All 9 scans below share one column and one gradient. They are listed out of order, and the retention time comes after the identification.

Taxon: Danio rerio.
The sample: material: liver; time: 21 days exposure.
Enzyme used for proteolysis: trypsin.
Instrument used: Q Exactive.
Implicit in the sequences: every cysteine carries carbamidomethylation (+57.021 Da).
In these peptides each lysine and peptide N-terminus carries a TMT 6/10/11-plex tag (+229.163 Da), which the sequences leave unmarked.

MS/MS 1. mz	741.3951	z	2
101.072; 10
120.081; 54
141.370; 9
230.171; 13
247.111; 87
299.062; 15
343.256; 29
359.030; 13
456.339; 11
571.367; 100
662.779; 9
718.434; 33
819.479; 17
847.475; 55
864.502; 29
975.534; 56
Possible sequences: {"LLDFEQFLPM": "99%"}
Peak labels: 571.37 = b3 | 247.11 = y2 | 975.53 = b6 | 847.48 = b5 | 120.08 = imm F | 718.43 = b4 | 343.26 = b1 | 819.48 = a5 | 230.17 = tag ion | 456.34 = b2 | 101.07 = imm Q
RT: 124.9 min

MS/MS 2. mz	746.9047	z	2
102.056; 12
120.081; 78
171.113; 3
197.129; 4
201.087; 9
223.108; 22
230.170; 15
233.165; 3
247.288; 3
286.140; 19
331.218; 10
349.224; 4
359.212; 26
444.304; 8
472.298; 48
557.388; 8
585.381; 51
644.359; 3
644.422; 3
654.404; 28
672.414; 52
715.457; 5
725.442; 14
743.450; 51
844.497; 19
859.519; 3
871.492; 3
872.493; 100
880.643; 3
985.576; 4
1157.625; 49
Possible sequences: {"ELLSAELGDIFG": "99%"}
Peak labels: 872.49 = b6 | 120.08 = imm F | 672.41 = b4 | 743.45 = b5 | 585.38 = b3 | 1157.63 = b9 | 472.30 = b2 | 654.40 = b4-H2O | 359.21 = b1 | 223.11 = y2 | 286.14 = internal LGD | 844.50 = a6 | 230.17 = tag ion | 725.44 = b5-H2O | 102.06 = imm E | 331.22 = a1 | 201.09 = internal AE | 557.39 = a3 | 444.30 = a2 | 715.46 = a5 | 985.58 = b7 | 171.11 = internal LG | 644.42 = a4
RT: 121.7 min

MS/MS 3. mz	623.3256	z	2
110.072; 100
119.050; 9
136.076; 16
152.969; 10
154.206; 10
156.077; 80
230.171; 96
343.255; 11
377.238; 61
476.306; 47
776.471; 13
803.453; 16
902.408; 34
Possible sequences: {"FVPTEMGVH": "99%"}
Peak labels: 110.07 = imm H | 230.17 = tag ion | 156.08 = y1 | 377.24 = b1 | 476.31 = b2 | 803.45 = b5
RT: 40.6 min

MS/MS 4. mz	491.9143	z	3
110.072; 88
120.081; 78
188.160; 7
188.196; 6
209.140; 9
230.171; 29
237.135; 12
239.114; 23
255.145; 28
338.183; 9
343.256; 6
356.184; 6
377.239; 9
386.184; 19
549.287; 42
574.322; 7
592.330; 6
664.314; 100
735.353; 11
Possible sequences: {"FGDDAFTHVHV": "99%"}
Peak labels: 664.31 = b4 | 110.07 = imm H | 120.08 = imm F | 549.29 = b3 | 230.17 = tag ion | 255.15 = y2 | 239.11 = internal TH | 386.18 = internal FTH | 237.14 = y2-H2O | 735.35 = b5 | 338.18 = internal THV | 377.24 = b1
RT: 46.3 min

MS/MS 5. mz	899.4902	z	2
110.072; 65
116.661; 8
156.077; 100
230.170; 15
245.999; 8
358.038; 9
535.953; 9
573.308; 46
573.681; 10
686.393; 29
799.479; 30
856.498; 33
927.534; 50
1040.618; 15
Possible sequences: {"IDDLLGALSSLSDLH": "99%"}
Peak labels: 156.08 = y1 | 110.07 = imm H | 927.53 = b7 | 573.31 = b3 | 856.50 = b6 | 799.48 = b5 | 686.39 = b4 | 230.17 = tag ion | 1040.62 = b8
RT: 123.2 min

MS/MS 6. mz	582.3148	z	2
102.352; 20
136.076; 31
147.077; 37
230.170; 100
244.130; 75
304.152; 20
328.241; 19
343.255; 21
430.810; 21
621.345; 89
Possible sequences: {"IYDWIPQ": "95%"}
Peak labels: 230.17 = tag ion | 621.35 = b3 | 244.13 = y2 | 147.08 = y1 | 136.08 = imm Y | 343.26 = b1
RT: 93.2 min

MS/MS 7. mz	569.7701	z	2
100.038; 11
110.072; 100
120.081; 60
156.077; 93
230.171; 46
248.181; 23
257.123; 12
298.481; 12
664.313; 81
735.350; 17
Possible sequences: {"FGDDAFTH": "99%"}
Peak labels: 110.07 = imm H | 156.08 = y1 | 664.31 = b4 | 120.08 = imm F | 230.17 = tag ion | 735.35 = b5 | 257.12 = y2
RT: 31.4 min

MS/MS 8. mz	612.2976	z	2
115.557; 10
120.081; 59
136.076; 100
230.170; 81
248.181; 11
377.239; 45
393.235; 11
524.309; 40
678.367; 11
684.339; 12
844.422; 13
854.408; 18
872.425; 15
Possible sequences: {"FFCTSVYA": "98%"}
Peak labels: 136.08 = imm Y | 230.17 = tag ion | 120.08 = imm F | 377.24 = b1 | 524.31 = b2 | 854.41 = b5-H2O | 872.43 = b5 | 844.42 = a5 | 684.34 = b3
RT: 76.7 min

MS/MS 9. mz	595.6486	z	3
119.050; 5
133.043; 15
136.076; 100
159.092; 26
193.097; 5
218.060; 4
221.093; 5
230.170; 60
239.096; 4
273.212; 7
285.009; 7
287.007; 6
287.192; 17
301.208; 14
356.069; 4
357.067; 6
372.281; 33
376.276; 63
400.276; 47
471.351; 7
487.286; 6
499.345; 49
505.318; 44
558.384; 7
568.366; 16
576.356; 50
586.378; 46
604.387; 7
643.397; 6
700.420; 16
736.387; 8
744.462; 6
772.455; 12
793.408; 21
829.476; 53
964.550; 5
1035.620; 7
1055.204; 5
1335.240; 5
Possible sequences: {"GIVSWGYGCAEK": "99%"}
Peak labels: 136.08 = imm Y | 376.28 = y1 | 230.17 = tag ion | 829.48 = b6 | 576.36 = y3 | 499.35 = b3 | 400.28 = b2 | 586.38 = b4 | 505.32 = y2 | 372.28 = a2 | 159.09 = imm W | 793.41 = y5 | 287.19 = b1 | 568.37 = b4-H2O | 133.04 = imm C(cam) | 772.46 = b5 | 736.39 = y4 | 558.38 = a4 | 471.35 = a3 | 744.46 = a5 | 193.10 = internal GY-CO | 221.09 = internal GY | 218.06 = internal GC
RT: 53.1 min